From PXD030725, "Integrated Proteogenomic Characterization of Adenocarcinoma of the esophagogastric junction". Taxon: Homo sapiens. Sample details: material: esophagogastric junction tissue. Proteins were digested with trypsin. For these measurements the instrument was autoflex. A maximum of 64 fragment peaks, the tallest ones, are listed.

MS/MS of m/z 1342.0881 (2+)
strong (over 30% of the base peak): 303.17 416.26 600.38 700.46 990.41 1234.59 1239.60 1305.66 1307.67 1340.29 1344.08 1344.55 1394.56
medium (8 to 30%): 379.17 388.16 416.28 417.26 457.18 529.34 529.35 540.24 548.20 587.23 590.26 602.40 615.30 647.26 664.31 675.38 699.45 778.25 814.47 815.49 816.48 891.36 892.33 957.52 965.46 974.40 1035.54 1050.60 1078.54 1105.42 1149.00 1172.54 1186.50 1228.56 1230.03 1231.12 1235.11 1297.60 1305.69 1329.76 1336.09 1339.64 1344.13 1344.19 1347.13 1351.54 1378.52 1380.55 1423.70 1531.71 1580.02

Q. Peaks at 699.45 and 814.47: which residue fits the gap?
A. The residue matching the gap of 115.02 is aspartate (D), residue mass 115.03.

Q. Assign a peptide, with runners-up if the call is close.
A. NLC[Carbamidomethyl]C[Carbamidomethyl]VDEVDSGEPC[Carbamidomethyl]SFDVAIIAGR
Estimated confidence: 99%

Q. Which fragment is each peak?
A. y12 at 1305.66, b8 at 990.41, y4 at 416.26, y3 at 303.17, y6 at 600.38, b4 at 548.20, y8 at 814.47, y7 at 699.45, b3 at 388.16, b9 at 1105.42, b12 at 1378.52, y5 at 529.35, b5 at 647.26

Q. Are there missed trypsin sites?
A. There are none.

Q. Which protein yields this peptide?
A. Bcl-2-like protein 15 (BCL2L15, Q5TBC7), residues 33 to 56.

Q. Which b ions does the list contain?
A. b3, b4, b5, b8, b9 and b12.

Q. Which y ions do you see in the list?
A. y3, y4, y5, y6, y7, y8 and y12.